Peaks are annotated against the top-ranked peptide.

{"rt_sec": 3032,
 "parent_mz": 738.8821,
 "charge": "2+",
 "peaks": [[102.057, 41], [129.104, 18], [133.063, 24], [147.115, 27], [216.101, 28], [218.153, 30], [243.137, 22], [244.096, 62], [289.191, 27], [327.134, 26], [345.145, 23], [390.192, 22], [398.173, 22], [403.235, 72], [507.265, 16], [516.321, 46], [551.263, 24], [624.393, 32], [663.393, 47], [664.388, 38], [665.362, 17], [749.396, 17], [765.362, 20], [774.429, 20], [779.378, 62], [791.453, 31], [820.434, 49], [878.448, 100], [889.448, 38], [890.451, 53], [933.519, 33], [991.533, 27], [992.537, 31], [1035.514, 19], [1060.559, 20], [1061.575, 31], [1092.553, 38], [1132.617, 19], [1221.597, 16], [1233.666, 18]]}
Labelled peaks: imm. E 102.057 | y(1)-H2O 129.104 | y(1) 147.115 | a(2) 216.101 | b(2) 244.096 | b(3)-H2O 327.134 | b(3) 345.145 | b(4)-H2O 398.173 | y(5) 507.265 | y(7) 749.396 | y(8) 820.434 | y(9) 933.519 | y(10) 1061.575 | y(11) 1132.617 | y(12) 1233.666
Putative peptide: DQTAQIALETMAGK (prob. 0.99)
Modifications: none; Chemical formula: C61H105N17O23S; Share of listed intensity explained: 33%; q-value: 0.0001; Measured neutral mass: 1475.750 Da
Further peaks fit a co-eluting peptide: LGEHNIDVLEGNEQFINAAK [z=3] - y(2) 218.153 | y(3) 289.191 | y(4) 403.235 | y(5) 516.321 | b(5) 551.263 | y(6) 663.393 | b(7) 779.378 | y(7) 791.453 | b(8) 878.448 | b(9) 991.533

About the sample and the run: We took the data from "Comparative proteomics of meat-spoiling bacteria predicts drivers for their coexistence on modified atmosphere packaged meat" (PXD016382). Sample details: material: bacterial cells; medium: meat simulation medium; time: exponential growth phase. Digestion protease: trypsin. Instrument and fragmentation method: Q Exactive HF-X, HCD.